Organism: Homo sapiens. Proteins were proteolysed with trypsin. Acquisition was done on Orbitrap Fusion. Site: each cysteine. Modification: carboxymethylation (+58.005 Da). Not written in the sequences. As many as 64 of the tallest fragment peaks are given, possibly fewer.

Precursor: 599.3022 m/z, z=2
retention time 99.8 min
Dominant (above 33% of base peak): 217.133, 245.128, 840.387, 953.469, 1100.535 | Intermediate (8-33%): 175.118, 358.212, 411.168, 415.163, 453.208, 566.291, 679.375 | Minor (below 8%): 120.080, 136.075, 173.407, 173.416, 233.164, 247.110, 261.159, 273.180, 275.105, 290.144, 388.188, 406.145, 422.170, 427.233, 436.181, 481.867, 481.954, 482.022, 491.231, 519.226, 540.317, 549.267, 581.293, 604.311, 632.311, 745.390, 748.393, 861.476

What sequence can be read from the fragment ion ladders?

For precursor m/z 599.3022 and charge 2+: neutral mass 1196.590 Da.

The y-ion series, read from the C-terminus, with a start of 19.018 (water plus a proton):
y1 175.118: +156.100 = R
y2 290.144: +115.026 = D
y3 453.208: +163.064 = Y
y4 566.291: +113.083 = L/I
y5 679.375: +113.084 = L/I
y6 840.387: +161.012 = C(+58.01)
y7 953.469: +113.082 = L/I
y8 1100.535: +147.066 = F
Intact peptide (MH+) less the final y ion: 97.06 = P

b ions read from the N-terminal end; the starting point is a proton (1.007):
b2 245.128: +244.121 = maybe F + P, or L/I + M; order not shown
b3 358.212: +113.084 = L/I
b4 519.226: +161.014 = C(+58.01)
b5 632.311: +113.085 = L/I
b6 745.390: +113.079 = L/I
Delta (MH+ - H2O - last b): 434.20 = a stretch of undetermined residues

Calculated mass 1196.590 Da; matched peptide PFLCILYDR. The masses do not tell L from I, so that choice is not read from the ladders.

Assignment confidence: confident, 99%
Annotation:
120.080,F immonium
136.075,Y immonium
175.118,y1
217.133,a2
233.164,int(FL-CO)
245.128,b2
247.110,int(LC-CO)
261.159,int(FL)
275.105,int(LC)
290.144,y2
358.212,b3
388.188,int(LCI)
422.170,int(FLC)
436.181,y3-NH3
453.208,y3
491.231,a4
519.226,b4
549.267,y4-NH3
566.291,y4
604.311,a5
632.311,b5
679.375,y5
745.390,b6
840.387,y6
953.469,y7
1100.535,y8